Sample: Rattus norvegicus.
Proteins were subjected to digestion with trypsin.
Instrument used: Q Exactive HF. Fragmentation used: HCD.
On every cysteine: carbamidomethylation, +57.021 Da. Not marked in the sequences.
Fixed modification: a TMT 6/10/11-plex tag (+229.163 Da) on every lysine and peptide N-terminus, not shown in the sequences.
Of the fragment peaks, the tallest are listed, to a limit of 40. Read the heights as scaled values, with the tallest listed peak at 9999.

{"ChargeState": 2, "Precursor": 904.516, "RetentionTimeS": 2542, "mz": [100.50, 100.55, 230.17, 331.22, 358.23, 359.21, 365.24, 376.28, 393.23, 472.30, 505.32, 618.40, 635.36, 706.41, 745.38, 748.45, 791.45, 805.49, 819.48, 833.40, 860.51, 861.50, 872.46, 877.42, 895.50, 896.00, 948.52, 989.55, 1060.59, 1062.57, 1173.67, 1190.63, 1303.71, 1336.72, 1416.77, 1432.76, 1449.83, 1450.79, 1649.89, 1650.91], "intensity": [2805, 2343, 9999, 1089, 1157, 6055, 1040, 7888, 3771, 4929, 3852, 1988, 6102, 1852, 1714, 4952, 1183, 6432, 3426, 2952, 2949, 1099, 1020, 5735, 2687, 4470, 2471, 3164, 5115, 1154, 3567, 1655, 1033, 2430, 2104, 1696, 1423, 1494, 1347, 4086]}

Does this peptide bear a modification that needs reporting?
No reportable modification.

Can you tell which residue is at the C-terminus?
Lysine, i.e. K.

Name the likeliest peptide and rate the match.
- ELYLAENQIEK 99%

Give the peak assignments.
[(230.17, "whole tag"), (376.28, "y1+"), (635.36, "b3+"), (359.21, "b1+"), (1060.59, "y7+"), (748.45, "b4+"), (472.30, "b2+"), (896.00, "precursor-NH3++"), (505.32, "y2+"), (1173.67, "y8+"), (819.48, "b5+"), (989.55, "y6+"), (860.51, "y5+"), (895.50, "precursor-H2O++"), (948.52, "b6+"), (1336.72, "y9+"), (618.40, "y3+"), (1432.76, "b10+"), (1190.63, "b8+"), (1449.83, "y10+"), (1062.57, "b7+"), (331.22, "a1+"), (1303.71, "b9+")]

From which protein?
Leucine rich repeat containing 40 (Lrrc40, A0A8I6GL58), residues 269 to 279.

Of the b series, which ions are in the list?
b1, b2, b3, b4, b5, b6, b7, b8, b9 and b10.

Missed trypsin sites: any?
It has none.

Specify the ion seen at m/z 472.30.
At m/z 472.30: b2+, corresponding to the first 2 residues (EL), charge 1+.